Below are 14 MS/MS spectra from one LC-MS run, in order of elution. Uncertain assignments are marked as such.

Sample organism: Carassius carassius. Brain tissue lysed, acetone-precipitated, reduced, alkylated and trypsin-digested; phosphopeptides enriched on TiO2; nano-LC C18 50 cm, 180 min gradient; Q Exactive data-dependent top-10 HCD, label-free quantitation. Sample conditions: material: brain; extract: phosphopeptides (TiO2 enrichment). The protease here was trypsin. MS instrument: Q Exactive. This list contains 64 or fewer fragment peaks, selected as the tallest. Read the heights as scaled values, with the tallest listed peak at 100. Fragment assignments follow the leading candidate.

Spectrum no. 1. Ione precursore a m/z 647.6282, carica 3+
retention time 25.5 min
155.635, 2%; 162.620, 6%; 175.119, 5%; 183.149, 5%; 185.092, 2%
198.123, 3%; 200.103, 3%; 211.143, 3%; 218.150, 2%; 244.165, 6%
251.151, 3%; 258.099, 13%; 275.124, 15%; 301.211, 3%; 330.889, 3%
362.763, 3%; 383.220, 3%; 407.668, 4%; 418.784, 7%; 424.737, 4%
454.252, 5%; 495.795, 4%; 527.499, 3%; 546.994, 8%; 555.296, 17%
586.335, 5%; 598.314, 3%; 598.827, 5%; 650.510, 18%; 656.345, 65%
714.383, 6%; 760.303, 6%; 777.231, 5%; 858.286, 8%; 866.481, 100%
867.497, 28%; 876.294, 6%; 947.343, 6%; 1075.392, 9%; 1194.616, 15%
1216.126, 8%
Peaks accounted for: 175.119 -> y1 | 383.220 -> y3 | 454.252 -> y4 | 555.296 -> y5 | 656.345 -> y6 | 866.481 -> y8 | 777.231 -> b6 | 876.294 -> b7 | 947.343 -> b8 | 1075.392 -> b9 | 424.737 -> y8-H2O^2 | 198.123 -> b2-H3PO4 | 858.286 -> b7-H2O | 183.149 -> internal-PL-CO | 200.103 -> internal-AQ | 211.143 -> internal-PL
Top hit: KS(ph)SM(ox)C(cam)SVAQPLTTAAHR
Confidence: 65%
Alternative assignments: KSS(ph)M(ox)C(cam)SVAQPLTTAAHR (confidence 25%); KSSM(ox)C(cam)S(ph)VAQPLTTAAHR (confidence 5%)
Protein match: MTSS1-like protein isoform X1 (LOC113051319, A0A6P6KF68)

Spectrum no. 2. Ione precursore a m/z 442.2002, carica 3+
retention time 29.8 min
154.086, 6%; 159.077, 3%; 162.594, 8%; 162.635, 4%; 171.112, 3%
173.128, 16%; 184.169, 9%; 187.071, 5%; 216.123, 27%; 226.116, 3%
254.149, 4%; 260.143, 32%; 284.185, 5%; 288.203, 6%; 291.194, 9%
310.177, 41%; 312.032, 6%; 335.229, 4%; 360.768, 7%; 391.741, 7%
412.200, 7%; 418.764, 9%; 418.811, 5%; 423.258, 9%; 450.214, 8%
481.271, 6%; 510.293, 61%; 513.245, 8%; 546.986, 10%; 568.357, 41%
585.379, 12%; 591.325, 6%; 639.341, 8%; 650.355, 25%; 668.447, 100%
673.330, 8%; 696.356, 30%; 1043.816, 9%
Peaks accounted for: 310.177 -> y2 | 423.258 -> y3 | 510.293 -> y4 | 639.341 -> y5 | 696.356 -> y6 | 260.143 -> b2
Top hit: KMS(ph)TTGESLYK
Confidence: 50%
Alternative assignments: KMST(ph)TGESLYK (confidence 30%); KMSTT(ph)GESLYK (confidence 20%)
Protein match: DnaJ homolog subfamily C member 5-like isoform X1 (LOC113071145, A0A6P6MUN7)

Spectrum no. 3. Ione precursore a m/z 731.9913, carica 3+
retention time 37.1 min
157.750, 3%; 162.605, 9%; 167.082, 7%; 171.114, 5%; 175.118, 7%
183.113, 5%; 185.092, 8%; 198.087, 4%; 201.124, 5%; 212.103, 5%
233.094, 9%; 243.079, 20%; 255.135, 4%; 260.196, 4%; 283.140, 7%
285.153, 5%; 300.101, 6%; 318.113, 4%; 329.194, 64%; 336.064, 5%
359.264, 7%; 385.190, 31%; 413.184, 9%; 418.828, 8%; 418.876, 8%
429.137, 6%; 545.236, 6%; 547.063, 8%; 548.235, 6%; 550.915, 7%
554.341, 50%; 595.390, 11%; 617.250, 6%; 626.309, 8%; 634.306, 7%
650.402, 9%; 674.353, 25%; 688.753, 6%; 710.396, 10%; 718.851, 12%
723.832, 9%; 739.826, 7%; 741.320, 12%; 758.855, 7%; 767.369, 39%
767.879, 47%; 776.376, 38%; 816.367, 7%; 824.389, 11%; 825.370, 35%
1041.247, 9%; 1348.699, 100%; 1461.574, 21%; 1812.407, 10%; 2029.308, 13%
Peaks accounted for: 175.118 -> y1 | 329.194 -> y3 | 554.341 -> y5 | 741.320 -> y13^2 | 825.370 -> y15^2 | 318.113 -> b3 | 545.236 -> b5 | 710.396 -> y7-H3PO4 | 776.376 -> y15-H3PO4^2 | 816.367 -> y15-H2O^2 | 243.079 -> b2-H2O | 300.101 -> b3-H2O | 413.184 -> b4-H2O | 233.094 -> a2 | 283.140 -> internal-NPA | 285.153 -> internal-GIN
Top hit: EMGINPANTDNTQSS(ph)PKPGR
Confidence: 65%
Alternative assignments: EMGINPANTDNTQS(ph)SPKPGR (confidence 20%); something else (confidence 15%)
Protein match: Drebrin-like b isoform X1 (dbnlb, A0A6P6PZS7)

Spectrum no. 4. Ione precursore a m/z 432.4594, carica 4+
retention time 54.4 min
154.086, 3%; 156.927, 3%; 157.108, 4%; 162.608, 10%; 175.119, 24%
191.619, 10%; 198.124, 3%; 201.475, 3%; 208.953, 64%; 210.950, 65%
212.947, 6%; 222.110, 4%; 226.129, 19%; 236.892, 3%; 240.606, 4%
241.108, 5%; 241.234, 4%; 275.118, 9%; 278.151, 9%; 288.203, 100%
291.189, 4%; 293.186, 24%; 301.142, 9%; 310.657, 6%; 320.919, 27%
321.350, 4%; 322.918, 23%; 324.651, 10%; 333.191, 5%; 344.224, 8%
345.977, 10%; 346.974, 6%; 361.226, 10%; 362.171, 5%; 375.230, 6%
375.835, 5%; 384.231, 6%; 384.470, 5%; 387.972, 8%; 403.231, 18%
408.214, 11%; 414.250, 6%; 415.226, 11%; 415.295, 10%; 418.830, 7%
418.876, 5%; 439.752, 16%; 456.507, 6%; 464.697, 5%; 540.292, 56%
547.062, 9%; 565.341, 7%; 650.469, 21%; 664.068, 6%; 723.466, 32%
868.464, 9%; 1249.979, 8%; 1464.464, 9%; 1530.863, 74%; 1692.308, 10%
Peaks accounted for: 175.119 -> y1 | 288.203 -> y2 | 403.231 -> y3 | 540.292 -> y4 | 868.464 -> y7 | 157.108 -> b2^2 | 240.606 -> b3^2 | 191.619 -> b3-H3PO4^2 | 275.118 -> b4-H3PO4^2 | 324.651 -> b5-H3PO4^2 | 464.697 -> b7-H2O^2
Top hit: RRS(ph)S(ph)VLSQLHDIR
Confidence: 99%
Alternative assignments: none
Molecular formula: C65H117N25O26P2
Explained intensity: 29%
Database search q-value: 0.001

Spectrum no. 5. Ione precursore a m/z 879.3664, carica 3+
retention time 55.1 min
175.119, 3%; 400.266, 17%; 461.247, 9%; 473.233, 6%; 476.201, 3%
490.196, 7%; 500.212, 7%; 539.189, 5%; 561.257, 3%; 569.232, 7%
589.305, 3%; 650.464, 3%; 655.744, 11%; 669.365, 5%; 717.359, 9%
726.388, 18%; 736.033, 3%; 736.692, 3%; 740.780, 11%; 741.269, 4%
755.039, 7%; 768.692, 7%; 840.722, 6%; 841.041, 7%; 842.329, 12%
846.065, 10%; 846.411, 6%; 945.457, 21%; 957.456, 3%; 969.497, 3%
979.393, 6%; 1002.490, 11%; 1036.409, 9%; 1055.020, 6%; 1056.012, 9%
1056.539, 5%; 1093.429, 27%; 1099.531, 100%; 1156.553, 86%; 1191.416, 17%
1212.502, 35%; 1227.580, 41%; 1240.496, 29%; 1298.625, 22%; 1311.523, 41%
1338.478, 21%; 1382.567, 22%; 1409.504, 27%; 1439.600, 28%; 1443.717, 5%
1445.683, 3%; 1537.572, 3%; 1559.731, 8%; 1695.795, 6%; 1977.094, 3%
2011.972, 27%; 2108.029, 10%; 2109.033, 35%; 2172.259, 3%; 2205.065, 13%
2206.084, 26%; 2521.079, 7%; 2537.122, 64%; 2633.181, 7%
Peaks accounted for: 175.119 -> y1 | 461.247 -> y5 | 589.305 -> y6 | 717.359 -> y7 | 945.457 -> y9 | 473.233 -> y9^2 | 1002.490 -> y10 | 1099.531 -> y11 | 1156.553 -> y12 | 1227.580 -> y13 | 1298.625 -> y14 | 1445.683 -> y15 | 1559.731 -> y17 | 500.212 -> b4 | 539.189 -> b9^2 | 1191.416 -> b11 | 1338.478 -> b12 | 1409.504 -> b13 | 740.780 -> b14^2 | 1537.572 -> b15 | 569.232 -> b5-H3PO4 | 842.329 -> b8-H3PO4 | 979.393 -> b9-H3PO4 | 490.196 -> b9-H3PO4^2 | 1036.409 -> b10-H3PO4 | 1093.429 -> b11-H3PO4 | 1240.496 -> b12-H3PO4 | 1311.523 -> b13-H3PO4 | 1382.567 -> b14-H3PO4 | 1439.600 -> b15-H3PO4
Top hit: (ac)-ADRDS(ph)GSEHGGFAAGPGPMQQGAASR
Confidence: 65%
Alternative assignments: (ac)-ADRDSGS(ph)EHGGFAAGPGPMQQGAASR (confidence 35%)
Protein match: Transcriptional activator protein Pur-alpha-like (LOC113057695, A0A6P6LCG1)

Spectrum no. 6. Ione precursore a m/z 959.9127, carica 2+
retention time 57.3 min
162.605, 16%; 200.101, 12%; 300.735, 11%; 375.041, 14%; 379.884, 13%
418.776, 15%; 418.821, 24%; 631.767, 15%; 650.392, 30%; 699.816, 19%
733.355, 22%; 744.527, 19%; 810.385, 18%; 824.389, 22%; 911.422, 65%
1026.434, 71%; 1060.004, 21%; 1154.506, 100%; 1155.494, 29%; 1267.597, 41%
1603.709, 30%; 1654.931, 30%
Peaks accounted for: 824.389 -> y7 | 911.422 -> y8 | 1026.434 -> y9 | 1154.506 -> y10 | 1267.597 -> y11 | 733.355 -> y13^2 | 200.101 -> b2
Top hit: AQSS(ph)PTLQDSSLTC(cam)STR
Confidence: 75%
Alternative assignments: AQS(ph)SPTLQDSSLTC(cam)STR (confidence 15%)

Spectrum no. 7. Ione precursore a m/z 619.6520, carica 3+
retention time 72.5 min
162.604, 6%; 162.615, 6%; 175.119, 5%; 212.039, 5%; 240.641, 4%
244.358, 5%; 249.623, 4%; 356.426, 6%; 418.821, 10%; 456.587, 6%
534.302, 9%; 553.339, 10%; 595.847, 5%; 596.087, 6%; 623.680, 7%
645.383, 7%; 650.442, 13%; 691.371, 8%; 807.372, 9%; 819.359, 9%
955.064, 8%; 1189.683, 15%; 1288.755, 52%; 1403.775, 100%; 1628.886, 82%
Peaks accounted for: 175.119 -> y1 | 553.339 -> y5 | 1189.683 -> y10 | 1288.755 -> y11 | 1403.775 -> y12
Top hit: AS(ph)SKDVFYVARPPLAR
Confidence: 55%
Alternative assignments: ASS(ph)KDVFYVARPPLAR (confidence 30%)
Protein match: Ras/Rap GTPase-activating protein SynGAP-like isoform X1 (LOC113115736, A0A6P6R0F4)

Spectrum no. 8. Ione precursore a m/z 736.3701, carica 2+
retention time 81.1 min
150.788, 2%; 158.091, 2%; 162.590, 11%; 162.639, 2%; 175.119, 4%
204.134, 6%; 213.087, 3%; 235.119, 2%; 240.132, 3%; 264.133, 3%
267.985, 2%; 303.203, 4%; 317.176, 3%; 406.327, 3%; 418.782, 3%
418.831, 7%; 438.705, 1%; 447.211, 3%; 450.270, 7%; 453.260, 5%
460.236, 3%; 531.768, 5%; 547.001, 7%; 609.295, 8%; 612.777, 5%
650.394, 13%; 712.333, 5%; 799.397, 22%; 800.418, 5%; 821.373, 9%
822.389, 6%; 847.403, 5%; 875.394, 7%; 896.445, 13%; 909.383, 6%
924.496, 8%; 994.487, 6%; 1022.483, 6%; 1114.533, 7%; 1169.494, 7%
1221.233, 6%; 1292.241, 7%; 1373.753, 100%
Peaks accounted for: 204.134 -> y2 | 303.203 -> y3 | 450.270 -> y4 | 909.383 -> b8 | 453.260 -> b4-H3PO4 | 712.333 -> b7-H3PO4 | 924.496 -> b9-H3PO4
Top hit: RNS(ph)LGSDVIFVGK
Confidence: 55%
Alternative assignments: RNSLGS(ph)DVIFVGK (confidence 35%)
Protein match: 5'-3' exoribonuclease (LOC113093348, A0A6P6P1K4)

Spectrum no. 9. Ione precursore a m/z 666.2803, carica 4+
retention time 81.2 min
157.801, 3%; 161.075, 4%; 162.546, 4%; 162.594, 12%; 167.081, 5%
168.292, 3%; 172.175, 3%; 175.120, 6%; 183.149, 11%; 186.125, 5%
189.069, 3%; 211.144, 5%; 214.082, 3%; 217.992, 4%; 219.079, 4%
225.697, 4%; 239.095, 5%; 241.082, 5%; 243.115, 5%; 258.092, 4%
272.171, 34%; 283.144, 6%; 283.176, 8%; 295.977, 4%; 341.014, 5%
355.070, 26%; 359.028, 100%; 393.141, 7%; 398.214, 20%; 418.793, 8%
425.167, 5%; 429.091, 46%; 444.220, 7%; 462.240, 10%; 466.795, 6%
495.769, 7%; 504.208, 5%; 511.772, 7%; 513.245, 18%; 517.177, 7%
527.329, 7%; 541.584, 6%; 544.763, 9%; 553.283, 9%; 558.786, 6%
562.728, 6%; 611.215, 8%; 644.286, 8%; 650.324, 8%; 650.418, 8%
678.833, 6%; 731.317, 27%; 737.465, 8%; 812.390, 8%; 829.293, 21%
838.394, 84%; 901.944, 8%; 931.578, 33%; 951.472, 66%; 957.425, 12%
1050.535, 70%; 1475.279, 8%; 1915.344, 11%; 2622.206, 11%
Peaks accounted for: 175.120 -> y1 | 272.171 -> y2 | 611.215 -> y5 | 829.293 -> y7 | 444.220 -> b4 | 838.394 -> b8 | 951.472 -> b9 | 1050.535 -> b10 | 398.214 -> y4-H3PO4 | 513.245 -> y5-H3PO4 | 644.286 -> y6-H3PO4 | 731.317 -> y7-H3PO4 | 219.079 -> internal-SM
Top hit: ARTDHGAEIVYQS(ph)PDISMDGS(ph)PR
Confidence: 85%
Alternative assignments: something else (confidence 15%)
Molecular formula: C104H166N32O44P2S
Explained intensity: 42%

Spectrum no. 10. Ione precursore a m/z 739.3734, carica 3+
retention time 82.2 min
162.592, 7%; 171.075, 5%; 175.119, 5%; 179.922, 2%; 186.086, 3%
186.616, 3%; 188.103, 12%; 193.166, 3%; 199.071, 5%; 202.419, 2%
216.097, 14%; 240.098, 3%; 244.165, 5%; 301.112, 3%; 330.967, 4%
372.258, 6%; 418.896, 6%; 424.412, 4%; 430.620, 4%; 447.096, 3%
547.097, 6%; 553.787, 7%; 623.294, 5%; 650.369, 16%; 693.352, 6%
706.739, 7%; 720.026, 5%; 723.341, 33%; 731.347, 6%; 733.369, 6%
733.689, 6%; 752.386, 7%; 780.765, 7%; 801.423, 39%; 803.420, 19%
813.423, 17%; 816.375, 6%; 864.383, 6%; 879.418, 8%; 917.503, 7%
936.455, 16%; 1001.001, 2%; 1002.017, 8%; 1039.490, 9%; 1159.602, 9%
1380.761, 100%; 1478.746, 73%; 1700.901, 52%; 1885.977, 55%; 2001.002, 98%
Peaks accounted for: 244.165 -> y2 | 372.258 -> y3 | 803.420 -> y7 | 1159.602 -> y10 | 801.423 -> y14^2 | 1700.901 -> y15 | 1885.977 -> y17 | 2001.002 -> y18 | 1001.001 -> y18^2 | 216.097 -> b2 | 199.071 -> b2-NH3 | 1039.490 -> b10-H2O | 188.103 -> a2 | 733.369 -> parent-H2O^3 | 733.689 -> parent-NH3^3 | 186.086 -> internal-GQ | 301.112 -> internal-DGQ
Top hit: NTDGQVVTELNEITTNDKPK
Confidence: 90%
Alternative assignments: none
Molecular formula: C92H154N26O37
Explained intensity: 46%
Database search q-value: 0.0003
Protein match: Transporter (LOC113068700, A0A6P6MKS2)

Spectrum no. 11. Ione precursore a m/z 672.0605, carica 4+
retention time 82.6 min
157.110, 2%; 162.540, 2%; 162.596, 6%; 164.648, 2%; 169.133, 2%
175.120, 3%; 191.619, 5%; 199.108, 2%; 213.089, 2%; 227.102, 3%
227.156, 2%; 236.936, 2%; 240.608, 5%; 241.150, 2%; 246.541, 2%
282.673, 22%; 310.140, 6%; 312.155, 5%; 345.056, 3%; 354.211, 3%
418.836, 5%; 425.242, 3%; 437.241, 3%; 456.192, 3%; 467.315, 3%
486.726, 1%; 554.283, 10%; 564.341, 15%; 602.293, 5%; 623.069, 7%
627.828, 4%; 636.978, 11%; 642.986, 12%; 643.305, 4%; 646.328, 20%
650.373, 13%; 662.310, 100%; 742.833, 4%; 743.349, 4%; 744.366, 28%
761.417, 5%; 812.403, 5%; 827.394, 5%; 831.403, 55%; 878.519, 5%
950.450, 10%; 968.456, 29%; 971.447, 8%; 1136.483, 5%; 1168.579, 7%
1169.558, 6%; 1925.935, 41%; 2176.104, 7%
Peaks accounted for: 175.120 -> y1 | 602.293 -> y4 | 744.366 -> y6 | 831.403 -> y7 | 968.456 -> y8 | 1168.579 -> y10 | 1925.935 -> y17 | 157.110 -> b2^2 | 240.608 -> b3^2 | 971.447 -> b16^2 | 950.450 -> y8-H2O | 191.619 -> b3-H3PO4^2 | 241.150 -> b4-H3PO4^2 | 662.310 -> b5-H3PO4 | 213.089 -> internal-PD | 310.140 -> internal-PPD | 312.155 -> internal-PDV
Top hit: RRS(ph)VT(ph)PPDVSYVSLHSAAYTYR
Confidence: 70%
Alternative assignments: RRS(ph)VTPPDVS(ph)YVSLHSAAYTYR (confidence 15%); something else (confidence 15%)

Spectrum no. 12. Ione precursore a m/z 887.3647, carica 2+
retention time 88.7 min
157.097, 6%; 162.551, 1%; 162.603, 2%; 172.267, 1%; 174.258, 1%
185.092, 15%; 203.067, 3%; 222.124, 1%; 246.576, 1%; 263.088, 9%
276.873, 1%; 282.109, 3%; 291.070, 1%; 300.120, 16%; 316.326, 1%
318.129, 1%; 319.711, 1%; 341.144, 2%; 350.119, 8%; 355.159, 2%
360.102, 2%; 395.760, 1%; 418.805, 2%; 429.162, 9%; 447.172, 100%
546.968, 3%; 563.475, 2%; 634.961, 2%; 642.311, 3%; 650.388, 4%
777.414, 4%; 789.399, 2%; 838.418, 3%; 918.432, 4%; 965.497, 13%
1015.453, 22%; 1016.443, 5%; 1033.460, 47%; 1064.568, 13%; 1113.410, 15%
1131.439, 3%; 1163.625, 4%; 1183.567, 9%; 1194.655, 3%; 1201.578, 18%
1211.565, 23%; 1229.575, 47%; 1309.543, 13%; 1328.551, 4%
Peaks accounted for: 263.088 -> y2 | 350.119 -> y3 | 447.172 -> y4 | 318.129 -> b3 | 1131.439 -> b9 | 429.162 -> y4-H2O | 300.120 -> b3-H2O | 642.311 -> b6-H3PO4 | 789.399 -> b7-H3PO4 | 918.432 -> b8-H3PO4 | 1033.460 -> b9-H3PO4 | 1113.410 -> b9-H2O | 1229.575 -> b11-H3PO4 | 1309.543 -> b11-H2O | 157.097 -> internal-PS-CO | 185.092 -> internal-PS | 203.067 -> internal-SD
Top hit: ESTRVS(ph)FEDPVPSDE
Confidence: 85%
Alternative assignments: ES(ph)TRVSFEDPVPSDE (confidence 5%); EST(ph)RVSFEDPVPSDE (confidence 5%)
Molecular formula: C71H109N18O33P
Explained intensity: 66%
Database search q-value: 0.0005
Protein match: Syntaxin-binding protein 1 (stxbp1a, A0A6P6IWW0)

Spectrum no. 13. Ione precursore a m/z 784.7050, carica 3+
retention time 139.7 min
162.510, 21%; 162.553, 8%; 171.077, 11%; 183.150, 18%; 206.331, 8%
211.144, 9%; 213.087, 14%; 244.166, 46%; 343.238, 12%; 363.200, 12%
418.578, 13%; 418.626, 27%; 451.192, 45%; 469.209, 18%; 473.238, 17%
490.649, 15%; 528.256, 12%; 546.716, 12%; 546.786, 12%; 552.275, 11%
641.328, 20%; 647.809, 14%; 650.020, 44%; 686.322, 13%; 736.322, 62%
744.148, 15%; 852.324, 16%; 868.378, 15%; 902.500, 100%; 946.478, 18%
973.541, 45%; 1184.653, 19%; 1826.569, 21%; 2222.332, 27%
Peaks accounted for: 244.166 -> y2 | 343.238 -> y3 | 902.500 -> y8 | 973.541 -> y9 | 852.324 -> b9 | 469.209 -> b6-H3PO4
Top hit: S(ph)GPSSAPSTPLSTEAPDFLSVPK
Confidence: 25%
Alternative assignments: SGPSS(ph)APSTPLSTEAPDFLSVPK (confidence 20%); SGPS(ph)SAPSTPLSTEAPDFLSVPK (confidence 15%); SGPSSAPST(ph)PLSTEAPDFLSVPK (confidence 15%); something else (confidence 25%)

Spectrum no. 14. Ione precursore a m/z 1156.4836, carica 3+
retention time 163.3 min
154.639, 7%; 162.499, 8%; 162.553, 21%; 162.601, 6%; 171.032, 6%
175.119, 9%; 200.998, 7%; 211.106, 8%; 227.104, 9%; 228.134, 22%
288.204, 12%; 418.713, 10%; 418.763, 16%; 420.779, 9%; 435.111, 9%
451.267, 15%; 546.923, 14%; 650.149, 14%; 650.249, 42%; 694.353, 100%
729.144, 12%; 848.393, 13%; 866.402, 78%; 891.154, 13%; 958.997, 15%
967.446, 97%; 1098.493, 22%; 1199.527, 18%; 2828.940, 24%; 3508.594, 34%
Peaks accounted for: 175.119 -> y1 | 288.204 -> y2 | 451.267 -> y3 | 694.353 -> y6 | 866.402 -> y8 | 967.446 -> y9 | 1098.493 -> y10 | 228.134 -> b2 | 848.393 -> y8-H2O | 211.106 -> b2-NH3 | 227.104 -> internal-PE
Top hit: LNVPET(ph)MTEVLDVSDEEGDDTMTGDGGEYLR
Confidence: 35%
Alternative assignments: LNVPETMTEVLDVS(ph)DEEGDDTMTGDGGEYLR (confidence 30%); LNVPETMT(ph)EVLDVSDEEGDDTMTGDGGEYLR (confidence 25%)
Protein match: Ankyrin-2b isoform X13 (ank2b, A0A6P6PS33)